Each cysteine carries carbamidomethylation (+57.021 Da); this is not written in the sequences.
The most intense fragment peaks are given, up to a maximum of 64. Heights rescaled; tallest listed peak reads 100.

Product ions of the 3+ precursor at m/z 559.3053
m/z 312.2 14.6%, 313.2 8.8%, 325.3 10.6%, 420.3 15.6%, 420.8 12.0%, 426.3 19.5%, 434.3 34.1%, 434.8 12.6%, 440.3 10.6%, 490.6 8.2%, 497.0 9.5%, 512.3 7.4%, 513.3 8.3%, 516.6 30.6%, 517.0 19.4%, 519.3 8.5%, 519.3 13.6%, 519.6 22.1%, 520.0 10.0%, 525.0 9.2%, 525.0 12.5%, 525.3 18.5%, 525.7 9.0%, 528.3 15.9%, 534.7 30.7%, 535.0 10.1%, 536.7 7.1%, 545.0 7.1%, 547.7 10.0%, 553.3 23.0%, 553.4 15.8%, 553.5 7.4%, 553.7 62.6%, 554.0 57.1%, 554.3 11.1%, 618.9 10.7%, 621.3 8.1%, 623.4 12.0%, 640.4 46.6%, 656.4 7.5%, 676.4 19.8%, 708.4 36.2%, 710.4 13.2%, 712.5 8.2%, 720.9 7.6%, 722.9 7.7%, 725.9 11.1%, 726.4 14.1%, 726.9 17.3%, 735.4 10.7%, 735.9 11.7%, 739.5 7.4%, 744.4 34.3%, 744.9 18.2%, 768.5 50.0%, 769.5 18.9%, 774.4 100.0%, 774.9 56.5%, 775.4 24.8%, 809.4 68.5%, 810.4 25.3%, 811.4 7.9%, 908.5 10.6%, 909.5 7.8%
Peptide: KPVDLSKVTSKCGSLG (99%)
Calculated mass: 1674.8975 Da
Mass error: -2.0 ppm
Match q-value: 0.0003
Protein match: Microtubule-associated protein tau (MAPT, P10636)
Position in protein: 628-643
Stretches of unproven order: K11-S14
Fragment ions:
ion	m/z
y15^2+	774.4
y8	809.4
parent-H2O^3+	553.7
b7	768.5
b6	640.4
y7	708.4
b14^2+	744.4
b8^2+	434.3
b15^3+	534.7
y15^3+	516.6
y8 isotope	810.4
b5	553.3
y13^2+	676.4
b7 isotope	769.5
a5	525.3
b10^2+	528.3
b6-NH3	623.4
y14^2+	725.9
y12^2+	618.9
b4	440.3
y9	908.5
b3	325.3
y6	621.3
y9 isotope	909.5

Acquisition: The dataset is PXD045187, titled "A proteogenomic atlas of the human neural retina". In terms of species, the sample is from Homo sapiens. Proteogenomic atlas of the healthy human neural retina, combining long-read RNA sequencing, whole-genome sequencing and shotgun proteomics to find novel transcript and protein isoforms. Neural retina from three donors without visual impairment was digested with several proteases to maximise coverage and searched against a custom database of predicted novel open reading frames. Recorded for this sample: material: neural retina; clinical group: healthy (no visual impairment). Enzymatic digestion was performed using chymotrypsin. Analysis was carried out on timsTOF Pro 2. Fragments were measured at unit resolution, so match them within 0.5 m/z.